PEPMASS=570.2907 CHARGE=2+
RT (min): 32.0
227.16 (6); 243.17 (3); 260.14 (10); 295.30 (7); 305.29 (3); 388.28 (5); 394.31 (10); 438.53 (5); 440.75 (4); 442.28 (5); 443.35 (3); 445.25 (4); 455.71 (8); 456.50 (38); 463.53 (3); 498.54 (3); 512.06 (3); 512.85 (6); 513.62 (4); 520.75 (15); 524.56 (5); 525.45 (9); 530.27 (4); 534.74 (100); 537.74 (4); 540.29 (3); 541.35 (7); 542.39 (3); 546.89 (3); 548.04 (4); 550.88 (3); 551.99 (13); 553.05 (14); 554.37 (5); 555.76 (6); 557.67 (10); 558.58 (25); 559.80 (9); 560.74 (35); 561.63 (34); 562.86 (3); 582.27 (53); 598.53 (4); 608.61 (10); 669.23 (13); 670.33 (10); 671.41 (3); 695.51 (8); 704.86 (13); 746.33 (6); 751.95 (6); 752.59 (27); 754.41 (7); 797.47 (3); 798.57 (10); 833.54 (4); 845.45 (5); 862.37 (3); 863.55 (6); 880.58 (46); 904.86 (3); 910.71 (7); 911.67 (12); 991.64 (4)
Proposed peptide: VC[+57.0215]QGIGMVNR[+6.0201]
Estimated confidence: 99%
Modified residues: carbamidomethylation on C2 and a heavy SILAC label on R10 | Explained intensity: 35% | Bonds covered: 8 of 9 | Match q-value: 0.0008 | Observed mass: 1138.567 Da | Order not shown by the fragments: N9-R10
Labelled peaks: 260.14 (b2); 295.30 (y2); 388.28 (b3); 394.31 (y3); 445.25 (b4); 520.75 (y9 2+); 525.45 (y4); 540.29 (b5-H2O); 541.35 (b5-NH3); 558.58 (b5); 582.27 (y5); 695.51 (y6); 746.33 (b7); 752.59 (y7); 845.45 (b8); 863.55 (y8-NH3); 880.58 (y8)

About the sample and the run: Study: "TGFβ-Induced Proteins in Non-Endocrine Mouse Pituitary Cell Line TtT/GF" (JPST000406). Sampled organism(s): Mus musculus. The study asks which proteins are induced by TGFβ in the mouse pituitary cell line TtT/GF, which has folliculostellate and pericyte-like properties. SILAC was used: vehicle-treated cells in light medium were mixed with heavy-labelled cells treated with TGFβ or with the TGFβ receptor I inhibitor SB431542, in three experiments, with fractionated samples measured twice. Conditions of this sample: strain: TtT/GF; material: cultured cells; silac mix: vehicle (light) and SB431542 TGFβ receptor I inhibitor (heavy); fraction: fraction 16. The digesting enzyme was trypsin. Instrument for these spectra: LTQ Orbitrap. Expect fragment mass errors of up to 0.5 m/z.